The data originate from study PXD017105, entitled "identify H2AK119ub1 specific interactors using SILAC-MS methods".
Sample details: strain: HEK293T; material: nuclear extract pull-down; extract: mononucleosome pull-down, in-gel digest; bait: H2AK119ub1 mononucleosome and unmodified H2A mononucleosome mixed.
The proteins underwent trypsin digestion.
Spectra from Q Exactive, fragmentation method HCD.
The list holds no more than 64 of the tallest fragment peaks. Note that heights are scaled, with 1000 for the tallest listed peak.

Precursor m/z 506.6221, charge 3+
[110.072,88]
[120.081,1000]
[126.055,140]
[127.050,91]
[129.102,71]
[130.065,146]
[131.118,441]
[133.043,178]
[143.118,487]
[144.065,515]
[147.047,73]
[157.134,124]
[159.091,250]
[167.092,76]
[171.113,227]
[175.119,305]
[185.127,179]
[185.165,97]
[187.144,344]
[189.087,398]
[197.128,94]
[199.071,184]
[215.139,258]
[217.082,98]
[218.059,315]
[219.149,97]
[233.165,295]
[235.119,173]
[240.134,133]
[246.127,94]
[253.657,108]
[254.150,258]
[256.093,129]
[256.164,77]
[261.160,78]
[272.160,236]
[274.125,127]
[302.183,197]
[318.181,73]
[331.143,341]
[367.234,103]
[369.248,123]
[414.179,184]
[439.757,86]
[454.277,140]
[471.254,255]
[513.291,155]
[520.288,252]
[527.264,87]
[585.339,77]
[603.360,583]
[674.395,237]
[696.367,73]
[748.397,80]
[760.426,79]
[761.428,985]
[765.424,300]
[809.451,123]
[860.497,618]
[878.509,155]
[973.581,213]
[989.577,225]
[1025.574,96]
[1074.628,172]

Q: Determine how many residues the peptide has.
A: 14 residues in total.

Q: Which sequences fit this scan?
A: IC(+57.02)GLTLVSAPHLAR(+10.01) - 99%

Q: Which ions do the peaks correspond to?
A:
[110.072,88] immonium H
[120.081,1000] ?
[126.055,140] ?
[127.050,91] ?
[129.102,71] ?
[130.065,146] ?
[131.118,441] ?
[133.043,178] immonium C(cam)
[143.118,487] ?
[144.065,515] ?
[147.047,73] ?
[157.134,124] ?
[159.091,250] ?
[167.092,76] ?
[171.113,227] ?
[175.119,305] ?
[185.127,179] y1
[185.165,97] ?
[187.144,344] ?
[189.087,398] ?
[197.128,94] ?
[199.071,184] ?
[215.139,258] ?
[217.082,98] ?
[218.059,315] ?
[219.149,97] ?
[233.165,295] ?
[235.119,173] ?
[240.134,133] ?
[246.127,94] a2
[253.657,108] y4^2+
[254.150,258] internal GLT-H2O
[256.093,129] ?
[256.164,77] y2
[261.160,78] ?
[272.160,236] internal GLT
[274.125,127] b2
[302.183,197] y5^2+
[318.181,73] ?
[331.143,341] b3
[367.234,103] ?
[369.248,123] y3
[414.179,184] ?
[439.757,86] ?
[454.277,140] ?
[471.254,255] ?
[513.291,155] ?
[520.288,252] ?
[527.264,87] b5-H2O
[585.339,77] ?
[603.360,583] y5
[674.395,237] y6
[696.367,73] ?
[748.397,80] ?
[760.426,79] ?
[761.428,985] y7
[765.424,300] ?
[809.451,123] ?
[860.497,618] y8
[878.509,155] ?
[973.581,213] y9
[989.577,225] ?
[1025.574,96] ?
[1074.628,172] y10